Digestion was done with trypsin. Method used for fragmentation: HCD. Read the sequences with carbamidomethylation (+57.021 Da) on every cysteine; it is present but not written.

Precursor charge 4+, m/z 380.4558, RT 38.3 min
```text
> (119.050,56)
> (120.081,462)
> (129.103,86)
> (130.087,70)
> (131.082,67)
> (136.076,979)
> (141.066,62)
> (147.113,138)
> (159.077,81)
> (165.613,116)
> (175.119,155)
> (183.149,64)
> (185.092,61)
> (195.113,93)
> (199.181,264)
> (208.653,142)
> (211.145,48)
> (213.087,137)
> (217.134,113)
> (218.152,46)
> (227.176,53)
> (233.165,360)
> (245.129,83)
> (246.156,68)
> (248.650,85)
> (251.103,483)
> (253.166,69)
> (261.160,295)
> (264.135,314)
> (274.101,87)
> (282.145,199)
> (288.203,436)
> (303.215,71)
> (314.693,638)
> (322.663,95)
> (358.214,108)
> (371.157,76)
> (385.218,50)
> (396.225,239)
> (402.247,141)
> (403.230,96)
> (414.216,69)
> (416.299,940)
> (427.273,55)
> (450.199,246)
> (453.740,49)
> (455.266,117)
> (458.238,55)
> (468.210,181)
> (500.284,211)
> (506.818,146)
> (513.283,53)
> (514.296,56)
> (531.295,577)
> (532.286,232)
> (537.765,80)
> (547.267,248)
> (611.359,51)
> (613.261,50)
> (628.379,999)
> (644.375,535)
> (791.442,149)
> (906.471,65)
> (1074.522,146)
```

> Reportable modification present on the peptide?
No, none.

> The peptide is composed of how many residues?
Length: 13 residues.

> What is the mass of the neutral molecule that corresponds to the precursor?
The value is 1517.794 Da, the product of (m/z − 1.00728) and 4.

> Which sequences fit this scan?
1. LFPPSADYPDLRK (confidence 0.99)

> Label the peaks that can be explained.
Imm-F = 120.081, y1-H2O = 129.103, y1-NH3 = 130.087, int(SA-CO) = 131.082, Imm-Y = 136.076, int(SA-H2O) = 141.066, y1 = 147.113, int(SA) = 159.077, int(PS) = 185.092, int(PP) = 195.113, y3++ = 208.653, int(PD) = 213.087, int(FP-CO) = 217.134, a2 = 233.165, int(FP) = 245.129, b2 = 261.160, int(PPS-H2O) = 264.135, int(PPS) = 282.145, y2 = 303.215, y5++ = 314.693, b3 = 358.214, int(PSAD) = 371.157, int(DLR) = 385.218, y6++ = 396.225, y3 = 416.299, a4 = 427.273, y7++ = 453.740, b4 = 455.266, int(PPSAD) = 468.210, y4-NH3 = 514.296, y5 = 628.379, y6 = 791.442, y7 = 906.471

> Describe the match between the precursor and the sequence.
Referenced to the computed m/z of 380.4542, the error is +4.1 ppm.

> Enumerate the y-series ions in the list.
y1, y2, y3, y5, y6 and y7.

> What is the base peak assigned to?
Peak at m/z 628.379, assigned y5: the last 5 residues (PDLRK), charge 1+.